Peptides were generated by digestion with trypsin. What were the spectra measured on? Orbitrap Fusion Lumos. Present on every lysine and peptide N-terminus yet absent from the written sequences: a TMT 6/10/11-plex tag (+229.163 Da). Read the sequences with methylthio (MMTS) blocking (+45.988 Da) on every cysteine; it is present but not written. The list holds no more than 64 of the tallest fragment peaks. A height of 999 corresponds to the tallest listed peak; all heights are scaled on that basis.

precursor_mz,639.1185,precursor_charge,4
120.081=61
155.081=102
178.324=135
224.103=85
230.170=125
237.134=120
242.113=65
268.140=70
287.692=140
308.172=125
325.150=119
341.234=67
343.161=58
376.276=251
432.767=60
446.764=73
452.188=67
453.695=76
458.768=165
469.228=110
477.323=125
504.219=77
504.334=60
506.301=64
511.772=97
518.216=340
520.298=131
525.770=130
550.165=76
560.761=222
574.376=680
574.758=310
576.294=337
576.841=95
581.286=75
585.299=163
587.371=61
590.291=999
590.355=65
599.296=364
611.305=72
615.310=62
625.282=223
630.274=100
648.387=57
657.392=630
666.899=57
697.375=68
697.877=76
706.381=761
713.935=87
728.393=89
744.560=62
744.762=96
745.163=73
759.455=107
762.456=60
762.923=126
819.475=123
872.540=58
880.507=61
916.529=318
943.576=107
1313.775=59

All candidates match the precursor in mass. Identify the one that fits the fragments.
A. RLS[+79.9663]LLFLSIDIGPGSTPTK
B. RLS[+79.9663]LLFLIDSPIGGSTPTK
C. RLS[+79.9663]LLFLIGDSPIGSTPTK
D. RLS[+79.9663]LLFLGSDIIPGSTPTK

Candidate D.

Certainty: 0.99
Ion assignments: 376.28 (y1) | 477.32 (y2) | 574.38 (y3) | 287.69 (y3^2) | 762.46 (y5) | 819.48 (y6) | 916.53 (y7) | 458.77 (y7^2) | 446.76 (b5^2) | 520.30 (b6^2) | 576.84 (b7^2) | 706.38 (b10^2) | 762.92 (b11^2) | 506.30 (y8-H2O^2) | 341.23 (b4-H3PO4^2) | 1313.78 (b10-H3PO4) | 657.39 (b10-H3PO4^2) | 697.38 (b10-H2O^2) | 713.94 (b11-H3PO4^2) | 155.08 (internal-PG) | 224.10 (internal-PGS-H2O) | 242.11 (internal-PGS) | 343.16 (internal-PGST) | 120.08 (F immonium) | 230.17 (tag ion) | 697.88 (b10-H2O^2+i)